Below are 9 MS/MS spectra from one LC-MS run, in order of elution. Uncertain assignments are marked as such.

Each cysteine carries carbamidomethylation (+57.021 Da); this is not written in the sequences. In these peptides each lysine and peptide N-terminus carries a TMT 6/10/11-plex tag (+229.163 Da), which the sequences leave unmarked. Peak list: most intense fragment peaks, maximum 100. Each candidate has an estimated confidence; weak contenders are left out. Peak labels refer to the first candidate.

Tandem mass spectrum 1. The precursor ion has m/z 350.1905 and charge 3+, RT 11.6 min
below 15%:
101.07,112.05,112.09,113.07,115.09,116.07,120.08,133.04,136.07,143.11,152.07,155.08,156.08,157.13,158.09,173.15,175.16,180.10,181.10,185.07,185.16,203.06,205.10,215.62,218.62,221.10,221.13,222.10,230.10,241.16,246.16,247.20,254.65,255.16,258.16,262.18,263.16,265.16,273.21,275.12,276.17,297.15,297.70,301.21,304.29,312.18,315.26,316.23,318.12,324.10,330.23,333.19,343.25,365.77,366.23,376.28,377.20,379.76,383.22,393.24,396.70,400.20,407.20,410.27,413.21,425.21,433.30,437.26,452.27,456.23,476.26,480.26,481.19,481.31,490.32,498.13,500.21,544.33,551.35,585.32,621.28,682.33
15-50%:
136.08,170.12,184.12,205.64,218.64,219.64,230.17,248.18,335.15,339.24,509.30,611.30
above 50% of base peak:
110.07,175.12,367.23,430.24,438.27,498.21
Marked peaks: none
Possible peptides: unassigned

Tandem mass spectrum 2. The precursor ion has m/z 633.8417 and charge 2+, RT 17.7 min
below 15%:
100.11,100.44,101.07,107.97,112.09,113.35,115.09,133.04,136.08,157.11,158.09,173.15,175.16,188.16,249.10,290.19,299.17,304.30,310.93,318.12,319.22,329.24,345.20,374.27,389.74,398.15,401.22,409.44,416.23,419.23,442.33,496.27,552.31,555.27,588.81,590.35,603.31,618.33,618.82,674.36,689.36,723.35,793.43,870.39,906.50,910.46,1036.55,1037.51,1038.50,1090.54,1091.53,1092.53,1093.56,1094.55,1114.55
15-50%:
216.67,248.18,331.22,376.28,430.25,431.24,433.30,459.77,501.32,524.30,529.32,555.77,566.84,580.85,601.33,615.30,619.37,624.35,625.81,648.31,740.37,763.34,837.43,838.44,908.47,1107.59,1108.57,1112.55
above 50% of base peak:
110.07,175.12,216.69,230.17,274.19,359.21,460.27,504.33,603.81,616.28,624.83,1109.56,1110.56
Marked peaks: none
Possible peptides: no confident match

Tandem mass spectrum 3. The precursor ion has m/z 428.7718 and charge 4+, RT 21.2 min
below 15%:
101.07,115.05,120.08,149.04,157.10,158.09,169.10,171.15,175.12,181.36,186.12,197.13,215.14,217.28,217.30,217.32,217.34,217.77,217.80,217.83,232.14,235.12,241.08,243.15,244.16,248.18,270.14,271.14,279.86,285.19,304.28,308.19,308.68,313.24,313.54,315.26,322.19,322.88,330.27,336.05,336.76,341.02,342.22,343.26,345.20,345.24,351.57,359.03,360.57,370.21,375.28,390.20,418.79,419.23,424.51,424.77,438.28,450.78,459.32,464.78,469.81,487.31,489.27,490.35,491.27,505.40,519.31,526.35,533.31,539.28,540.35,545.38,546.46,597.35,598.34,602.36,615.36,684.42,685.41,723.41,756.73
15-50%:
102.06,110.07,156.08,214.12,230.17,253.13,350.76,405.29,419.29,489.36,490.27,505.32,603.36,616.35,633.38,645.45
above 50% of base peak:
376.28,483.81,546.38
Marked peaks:
mz,ion
376.28,y1 +K
505.32,y2 +E
633.38,y3 +Q
685.41,y7++
343.26,b1 +I
350.76,b2++ +K
419.29,b3++ +H
279.86,b3+++
483.81,b4++ +E
322.88,b4+++
540.35,b5++ +L
360.57,b5+++
487.31,y2-H2O
244.16,y2-H2O++
616.35,y3-NH3
308.19,y3-H2O++
315.26,a1
424.51,precursor-NH3++++
101.07,immonium Q
102.06,immonium E
110.07,immonium H
230.17,whole tag
424.77,precursor-NH3++++ iso1
Possible peptides: {"IKHELQEK": "medium"}

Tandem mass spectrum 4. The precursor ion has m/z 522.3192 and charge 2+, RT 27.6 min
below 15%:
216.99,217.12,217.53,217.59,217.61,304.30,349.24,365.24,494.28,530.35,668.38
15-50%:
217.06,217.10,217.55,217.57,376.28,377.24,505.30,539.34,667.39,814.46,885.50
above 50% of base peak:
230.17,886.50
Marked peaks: none
Possible peptides: unknown

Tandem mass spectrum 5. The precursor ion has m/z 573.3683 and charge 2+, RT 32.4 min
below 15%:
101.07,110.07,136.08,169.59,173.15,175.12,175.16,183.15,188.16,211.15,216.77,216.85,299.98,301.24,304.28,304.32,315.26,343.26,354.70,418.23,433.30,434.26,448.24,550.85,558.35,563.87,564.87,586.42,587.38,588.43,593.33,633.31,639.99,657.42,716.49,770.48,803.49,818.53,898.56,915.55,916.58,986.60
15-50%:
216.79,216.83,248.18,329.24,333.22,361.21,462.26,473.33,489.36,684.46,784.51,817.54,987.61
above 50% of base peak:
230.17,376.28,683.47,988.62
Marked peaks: none
Possible peptides: unknown

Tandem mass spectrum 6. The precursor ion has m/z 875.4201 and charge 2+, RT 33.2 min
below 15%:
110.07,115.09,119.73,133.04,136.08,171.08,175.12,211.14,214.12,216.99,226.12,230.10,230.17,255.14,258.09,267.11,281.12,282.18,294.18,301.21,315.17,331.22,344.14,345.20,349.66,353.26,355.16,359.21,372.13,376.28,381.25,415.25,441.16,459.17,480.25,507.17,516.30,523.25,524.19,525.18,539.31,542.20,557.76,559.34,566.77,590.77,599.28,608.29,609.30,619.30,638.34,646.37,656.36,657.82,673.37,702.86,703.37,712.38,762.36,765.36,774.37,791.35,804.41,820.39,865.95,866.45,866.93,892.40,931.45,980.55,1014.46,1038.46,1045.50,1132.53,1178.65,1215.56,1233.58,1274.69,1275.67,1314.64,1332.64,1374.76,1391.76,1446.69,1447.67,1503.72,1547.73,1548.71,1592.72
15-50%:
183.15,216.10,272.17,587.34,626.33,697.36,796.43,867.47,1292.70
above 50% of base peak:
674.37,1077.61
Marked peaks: none
Possible peptides: unassigned
Several fragments fit a peptide of similar m/z: ANTASPCNSTVNTPIAVAPQEPR (3+, m/z 875.45): y1 175.12, y2 272.17, b2 415.25, b3 516.30, b4 587.34, y5 626.33, b5 674.37, y6 697.36, y7 796.43, y8 867.47, b7 931.45, y9 980.55, b8 1045.50, y10 1077.61, b9 1132.53, y11 1178.65, b10 1233.58, y12 1292.70, b11 1332.64, y13 1391.76, b12 1446.69, b13 1547.73

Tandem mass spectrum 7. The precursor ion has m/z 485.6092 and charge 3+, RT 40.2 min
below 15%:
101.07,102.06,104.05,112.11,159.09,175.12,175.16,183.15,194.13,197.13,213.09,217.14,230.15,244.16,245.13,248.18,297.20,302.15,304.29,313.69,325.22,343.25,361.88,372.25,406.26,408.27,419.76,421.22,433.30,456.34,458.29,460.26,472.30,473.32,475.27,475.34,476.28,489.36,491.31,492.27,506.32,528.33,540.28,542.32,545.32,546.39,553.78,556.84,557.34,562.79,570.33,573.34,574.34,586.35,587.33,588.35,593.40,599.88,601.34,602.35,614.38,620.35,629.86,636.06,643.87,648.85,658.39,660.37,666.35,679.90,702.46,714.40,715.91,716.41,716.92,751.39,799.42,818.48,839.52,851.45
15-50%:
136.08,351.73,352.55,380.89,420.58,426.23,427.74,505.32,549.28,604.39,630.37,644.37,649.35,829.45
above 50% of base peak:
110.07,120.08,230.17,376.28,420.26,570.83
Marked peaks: none
Possible peptides: no confident match

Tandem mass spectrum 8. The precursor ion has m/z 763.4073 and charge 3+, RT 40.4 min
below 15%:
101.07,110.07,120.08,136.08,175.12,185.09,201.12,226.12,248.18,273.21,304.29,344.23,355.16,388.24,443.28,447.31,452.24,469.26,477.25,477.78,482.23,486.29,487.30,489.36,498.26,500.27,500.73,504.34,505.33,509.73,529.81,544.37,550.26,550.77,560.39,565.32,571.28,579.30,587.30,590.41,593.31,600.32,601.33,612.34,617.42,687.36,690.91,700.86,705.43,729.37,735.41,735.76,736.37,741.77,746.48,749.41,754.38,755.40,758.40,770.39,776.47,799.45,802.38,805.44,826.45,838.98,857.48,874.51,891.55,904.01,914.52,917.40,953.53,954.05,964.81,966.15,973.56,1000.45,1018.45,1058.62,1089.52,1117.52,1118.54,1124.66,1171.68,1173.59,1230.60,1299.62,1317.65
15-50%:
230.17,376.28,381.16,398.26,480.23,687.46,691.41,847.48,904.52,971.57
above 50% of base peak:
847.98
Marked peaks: none
Possible peptides: none found

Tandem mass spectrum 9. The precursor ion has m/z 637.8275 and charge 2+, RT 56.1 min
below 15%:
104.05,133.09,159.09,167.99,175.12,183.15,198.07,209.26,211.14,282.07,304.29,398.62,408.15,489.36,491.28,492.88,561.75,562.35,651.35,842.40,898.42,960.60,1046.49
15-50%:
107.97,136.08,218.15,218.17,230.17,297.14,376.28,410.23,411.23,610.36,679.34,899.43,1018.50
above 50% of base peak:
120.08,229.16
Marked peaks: none
Possible peptides: none found

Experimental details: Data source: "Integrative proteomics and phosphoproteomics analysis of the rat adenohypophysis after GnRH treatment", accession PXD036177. The sample was taken from Rattus norvegicus. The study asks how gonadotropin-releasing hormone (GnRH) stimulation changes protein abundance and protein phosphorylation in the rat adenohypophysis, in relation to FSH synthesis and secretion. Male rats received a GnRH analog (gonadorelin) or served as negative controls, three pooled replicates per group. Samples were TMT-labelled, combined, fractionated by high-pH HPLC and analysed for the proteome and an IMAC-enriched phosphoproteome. Sample conditions: material: adenohypophysis; multiplexed conditions: negative control and GnRH (gonadorelin) treated. Digestion: trypsin. Fragmentation: HCD; instrument: Q Exactive HF.